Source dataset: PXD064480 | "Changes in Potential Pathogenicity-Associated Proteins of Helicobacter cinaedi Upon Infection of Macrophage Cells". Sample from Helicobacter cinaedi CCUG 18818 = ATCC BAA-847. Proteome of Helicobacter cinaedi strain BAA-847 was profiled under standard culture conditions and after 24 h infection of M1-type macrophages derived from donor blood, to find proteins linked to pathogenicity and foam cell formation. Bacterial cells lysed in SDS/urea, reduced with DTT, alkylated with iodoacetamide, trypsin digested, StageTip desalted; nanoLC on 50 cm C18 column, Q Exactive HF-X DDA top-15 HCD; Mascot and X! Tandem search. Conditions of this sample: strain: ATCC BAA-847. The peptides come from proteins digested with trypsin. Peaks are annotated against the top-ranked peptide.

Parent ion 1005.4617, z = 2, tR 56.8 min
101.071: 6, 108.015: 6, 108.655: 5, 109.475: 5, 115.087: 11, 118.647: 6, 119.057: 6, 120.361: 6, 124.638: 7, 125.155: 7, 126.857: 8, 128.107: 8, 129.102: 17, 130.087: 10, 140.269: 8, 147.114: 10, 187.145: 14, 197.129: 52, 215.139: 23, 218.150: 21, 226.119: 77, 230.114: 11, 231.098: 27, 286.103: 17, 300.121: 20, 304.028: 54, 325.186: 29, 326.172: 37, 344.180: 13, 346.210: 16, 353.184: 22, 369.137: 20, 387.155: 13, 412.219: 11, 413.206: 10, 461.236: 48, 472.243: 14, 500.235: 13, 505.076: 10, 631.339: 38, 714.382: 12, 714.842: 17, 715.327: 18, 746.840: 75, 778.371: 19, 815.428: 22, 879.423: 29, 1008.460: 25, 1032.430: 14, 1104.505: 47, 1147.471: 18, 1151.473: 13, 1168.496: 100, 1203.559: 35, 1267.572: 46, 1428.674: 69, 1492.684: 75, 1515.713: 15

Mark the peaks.
  147.114 y1 +K
  218.150 y2 +A
  346.210 y3 +Q
  461.236 y4 +D
  631.339 y6 +GI
  778.371 y7 +M(+15.99)
  879.423 y8 +T
  1008.460 y9 +E
  1168.496 y10 +C(+57.02)
  1267.572 y11 +V
  1492.684 y13 +PQ
  746.840 y13²⁺
  215.139 b2 +IT
  344.180 b3 +E
  129.102 y1-H2O
  130.087 y1-NH3
  714.382 y7-CH4SO
  815.428 y8-CH4SO
  1104.505 y10-CH4SO
  1151.473 y10-NH3
  1428.674 y13-CH4SO
  714.842 y13-CH4SO²⁺
  1515.713 y14-CH4SO
  197.129 b2-H2O
  326.172 b3-H2O
  413.206 b4-H2O
  500.235 b5-H2O
  187.145 a2
  226.119 int PQ
  231.098 int TE
  325.186 int PQV
  412.219 int SPQV
  101.071 immonium Q

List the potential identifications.
ITESSPQVC(+57.02)ETM(+15.99)GIDQAK - 0.99